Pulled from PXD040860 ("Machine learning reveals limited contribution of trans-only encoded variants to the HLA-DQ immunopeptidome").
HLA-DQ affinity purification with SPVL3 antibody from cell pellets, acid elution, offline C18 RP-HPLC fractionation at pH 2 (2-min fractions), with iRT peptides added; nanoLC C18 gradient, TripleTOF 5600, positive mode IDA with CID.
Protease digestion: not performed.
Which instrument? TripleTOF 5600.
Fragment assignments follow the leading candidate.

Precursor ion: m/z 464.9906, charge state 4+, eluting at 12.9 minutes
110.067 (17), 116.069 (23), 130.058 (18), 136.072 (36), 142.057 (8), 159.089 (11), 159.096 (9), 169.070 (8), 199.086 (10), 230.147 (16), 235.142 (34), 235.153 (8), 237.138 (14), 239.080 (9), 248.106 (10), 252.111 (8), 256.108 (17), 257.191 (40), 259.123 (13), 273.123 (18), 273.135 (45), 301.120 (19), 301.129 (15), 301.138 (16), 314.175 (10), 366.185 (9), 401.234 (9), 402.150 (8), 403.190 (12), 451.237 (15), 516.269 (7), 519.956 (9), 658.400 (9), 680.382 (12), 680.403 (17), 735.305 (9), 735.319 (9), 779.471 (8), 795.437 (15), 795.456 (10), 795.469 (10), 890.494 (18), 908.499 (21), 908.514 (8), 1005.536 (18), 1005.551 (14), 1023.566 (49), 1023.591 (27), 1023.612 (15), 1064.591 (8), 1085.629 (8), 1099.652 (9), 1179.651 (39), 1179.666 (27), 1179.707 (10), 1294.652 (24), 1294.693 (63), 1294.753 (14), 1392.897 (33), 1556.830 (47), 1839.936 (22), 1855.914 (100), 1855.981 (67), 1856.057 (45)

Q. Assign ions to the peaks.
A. y_1+ (116.069), immonium W (159.089), a_2+ (273.135), b_2+ (301.129), EVH internal (366.185), y_6+ (658.400), b_6+ (735.305), y_7+ (795.456), y_9-H2O+ (1005.551), y_9+ (1023.566), y_11+ (1179.651), y_12+ (1294.693), y_14+ (1556.830)

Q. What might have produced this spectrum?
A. NWYVDGVEVHNAKTKP
Confidence: 0.99
Other possibilities: none in contention

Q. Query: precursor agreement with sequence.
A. The calculated value is m/z 464.9877, and the resulting error is +6.2 ppm.